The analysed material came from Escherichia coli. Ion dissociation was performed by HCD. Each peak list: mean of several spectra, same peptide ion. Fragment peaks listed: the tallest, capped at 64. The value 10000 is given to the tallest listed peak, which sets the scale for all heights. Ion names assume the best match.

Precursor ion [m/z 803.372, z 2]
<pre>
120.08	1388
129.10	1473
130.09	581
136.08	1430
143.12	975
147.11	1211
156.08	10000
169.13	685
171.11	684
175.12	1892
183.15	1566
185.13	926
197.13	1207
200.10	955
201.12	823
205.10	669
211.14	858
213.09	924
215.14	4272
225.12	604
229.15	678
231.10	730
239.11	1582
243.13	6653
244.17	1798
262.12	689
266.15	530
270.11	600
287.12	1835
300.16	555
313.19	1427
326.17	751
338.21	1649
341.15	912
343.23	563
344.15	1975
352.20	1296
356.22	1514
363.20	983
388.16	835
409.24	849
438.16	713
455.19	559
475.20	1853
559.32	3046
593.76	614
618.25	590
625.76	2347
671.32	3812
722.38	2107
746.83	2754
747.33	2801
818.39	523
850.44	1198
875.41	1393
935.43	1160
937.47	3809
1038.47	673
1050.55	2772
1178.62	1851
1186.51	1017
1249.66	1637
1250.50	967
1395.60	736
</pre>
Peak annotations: 156.08: y1 | 287.12: y2 | 388.16: y3 | 475.20: y4 | 671.32: y6 | 818.39: y7 | 875.41: y8 | 1038.47: y9 | 1395.60: y13 | 746.83: y14 2+ | 211.14: b2 | 326.17: b3 | 935.43: b9 | 183.15: a2 | 270.11: internal PN[+0.9840]G | 341.15: internal PN[+0.9840]GA | 455.19: internal PN[+0.9840]GAN | 618.25: internal PN[+0.9840]GANY | 120.08: imm. F | 136.08: imm. Y | 747.33: y14 2+ M+1
Leading candidate: LPN[+0.9840]GANYGFPVSTMH
Reliability: very strong, 98%
Mods: deamidation on N3
Molecular formula: C72H104N18O22S
Calculated mass: 1604.7293 Da
Bond coverage: 11 of 14
From protein: Glycine betaine/proline betaine-binding periplasmic protein (proX, P0AFM2)
Location: 244-258
Organism: Escherichia coli
Order taken from the database: G4-N6, P10-V11